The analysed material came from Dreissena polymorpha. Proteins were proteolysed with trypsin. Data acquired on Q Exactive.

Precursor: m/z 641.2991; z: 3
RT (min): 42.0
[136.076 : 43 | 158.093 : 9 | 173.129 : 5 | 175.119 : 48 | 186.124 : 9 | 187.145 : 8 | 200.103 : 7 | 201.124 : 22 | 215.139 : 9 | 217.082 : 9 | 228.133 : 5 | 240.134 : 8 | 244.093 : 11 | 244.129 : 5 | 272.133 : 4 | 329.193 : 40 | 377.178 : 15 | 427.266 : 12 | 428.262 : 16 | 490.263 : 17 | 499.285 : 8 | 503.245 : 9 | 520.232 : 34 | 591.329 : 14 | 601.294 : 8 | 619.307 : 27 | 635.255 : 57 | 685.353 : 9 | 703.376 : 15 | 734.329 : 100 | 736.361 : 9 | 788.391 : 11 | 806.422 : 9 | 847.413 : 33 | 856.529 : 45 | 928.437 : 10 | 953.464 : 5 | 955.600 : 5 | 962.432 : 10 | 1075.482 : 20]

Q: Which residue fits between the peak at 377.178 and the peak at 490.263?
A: A gap of 113.085 fits leucine or isoleucine (L/I), residue mass 113.084.

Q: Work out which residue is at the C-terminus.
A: The residue is arginine (R).

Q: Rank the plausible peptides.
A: KQELGEQDM[Oxidation]IDELSDR
Match confidence: high
Next best: nothing close

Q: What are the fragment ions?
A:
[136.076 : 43 unknown | 158.093 : 9 y1-NH3 | 173.129 : 5 internal-LS-CO | 175.119 : 48 y1 | 186.124 : 9 unknown | 187.145 : 8 unknown | 200.103 : 7 unknown | 201.124 : 22 internal-LS | 215.139 : 9 unknown | 217.082 : 9 unknown | 228.133 : 5 unknown | 240.134 : 8 b2-NH3 | 244.093 : 11 internal-QD | 244.129 : 5 unknown | 272.133 : 4 y2-H2O | 329.193 : 40 unknown | 377.178 : 15 y3 | 427.266 : 12 unknown | 428.262 : 16 unknown | 490.263 : 17 y4 | 499.285 : 8 b4 | 503.245 : 9 unknown | 520.232 : 34 unknown | 591.329 : 14 unknown | 601.294 : 8 y5-H2O | 619.307 : 27 y5 | 635.255 : 57 unknown | 685.353 : 9 b6 | 703.376 : 15 unknown | 734.329 : 100 y6 | 736.361 : 9 unknown | 788.391 : 11 unknown | 806.422 : 9 unknown | 847.413 : 33 y7 | 856.529 : 45 unknown | 928.437 : 10 b8 | 953.464 : 5 unknown | 955.600 : 5 unknown | 962.432 : 10 unknown | 1075.482 : 20 b9]

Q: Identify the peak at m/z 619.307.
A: The peak at m/z 619.307 is y5: the last 5 residues (ELSDR), charge 1+.

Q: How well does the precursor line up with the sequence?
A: The deviation from the calculated m/z of 641.2984 is +1.0 ppm.

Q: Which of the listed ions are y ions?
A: y1, y3, y4, y5, y6 and y7.

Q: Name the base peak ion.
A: m/z 734.329, ion y6, the last 6 residues (DELSDR), charge 1+.